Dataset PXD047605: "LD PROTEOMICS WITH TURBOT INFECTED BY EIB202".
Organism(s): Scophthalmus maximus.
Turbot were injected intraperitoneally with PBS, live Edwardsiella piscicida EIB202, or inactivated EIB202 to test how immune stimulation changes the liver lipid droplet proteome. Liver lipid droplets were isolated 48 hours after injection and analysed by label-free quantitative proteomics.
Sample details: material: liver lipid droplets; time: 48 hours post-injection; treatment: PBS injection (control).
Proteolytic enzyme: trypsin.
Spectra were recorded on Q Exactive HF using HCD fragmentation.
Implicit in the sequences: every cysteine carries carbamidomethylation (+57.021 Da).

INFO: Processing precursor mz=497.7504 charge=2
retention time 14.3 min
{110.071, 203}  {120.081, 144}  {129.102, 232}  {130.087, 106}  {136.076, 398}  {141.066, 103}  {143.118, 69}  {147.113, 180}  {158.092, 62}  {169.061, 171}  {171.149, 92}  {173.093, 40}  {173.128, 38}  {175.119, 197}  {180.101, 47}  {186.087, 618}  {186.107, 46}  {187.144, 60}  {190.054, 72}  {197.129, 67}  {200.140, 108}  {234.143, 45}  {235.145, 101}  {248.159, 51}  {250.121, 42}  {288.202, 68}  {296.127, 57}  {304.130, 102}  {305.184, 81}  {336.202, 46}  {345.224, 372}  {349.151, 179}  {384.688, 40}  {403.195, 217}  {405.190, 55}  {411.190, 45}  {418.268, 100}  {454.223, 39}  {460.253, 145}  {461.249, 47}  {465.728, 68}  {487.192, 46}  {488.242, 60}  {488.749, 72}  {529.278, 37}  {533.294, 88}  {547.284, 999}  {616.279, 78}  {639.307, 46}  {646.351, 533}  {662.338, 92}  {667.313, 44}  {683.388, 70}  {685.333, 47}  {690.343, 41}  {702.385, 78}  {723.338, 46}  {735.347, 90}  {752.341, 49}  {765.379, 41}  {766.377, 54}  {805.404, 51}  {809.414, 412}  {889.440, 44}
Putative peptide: ANYVSN[Deamidated]GLR 0.99
PTMs: deamidation on N6
Elemental formula: C42H67N13O15
Mass error: -1.7 ppm
Precursor neutral mass: 993.486 Da
Residues whose order the peaks leave open: A1-N2
Ions assigned:
{110.071, 203}(?)  {120.081, 144}(?)  {129.102, 232}(?)  {130.087, 106}(?)  {136.076, 398}(Y immonium)  {141.066, 103}(?)  {143.118, 69}(?)  {147.113, 180}(?)  {158.092, 62}(a2)  {169.061, 171}(b2-NH3)  {171.149, 92}(?)  {173.093, 40}(?)  {173.128, 38}(?)  {175.119, 197}(y1)  {180.101, 47}(?)  {186.087, 618}(b2)  {186.107, 46}(?)  {187.144, 60}(?)  {190.054, 72}(?)  {197.129, 67}(?)  {200.140, 108}(?)  {234.143, 45}(?)  {235.145, 101}(?)  {248.159, 51}(?)  {250.121, 42}(?)  {288.202, 68}(y2)  {296.127, 57}(?)  {304.130, 102}(?)  {305.184, 81}(?)  {336.202, 46}(?)  {345.224, 372}(y3)  {349.151, 179}(b3)  {384.688, 40}(?)  {403.195, 217}(?)  {405.190, 55}(?)  {411.190, 45}(?)  {418.268, 100}(?)  {454.223, 39}(?)  {460.253, 145}(y4)  {461.249, 47}(?)  {465.728, 68}(?)  {487.192, 46}(?)  {488.242, 60}(?)  {488.749, 72}(p-H2O 2+)  {529.278, 37}(y5-H2O)  {533.294, 88}(?)  {547.284, 999}(y5)  {616.279, 78}(?)  {639.307, 46}(?)  {646.351, 533}(y6)  {662.338, 92}(?)  {667.313, 44}(?)  {683.388, 70}(?)  {685.333, 47}(?)  {690.343, 41}(?)  {702.385, 78}(?)  {723.338, 46}(?)  {735.347, 90}(?)  {752.341, 49}(?)  {765.379, 41}(?)  {766.377, 54}(?)  {805.404, 51}(?)  {809.414, 412}(y7)  {889.440, 44}(?)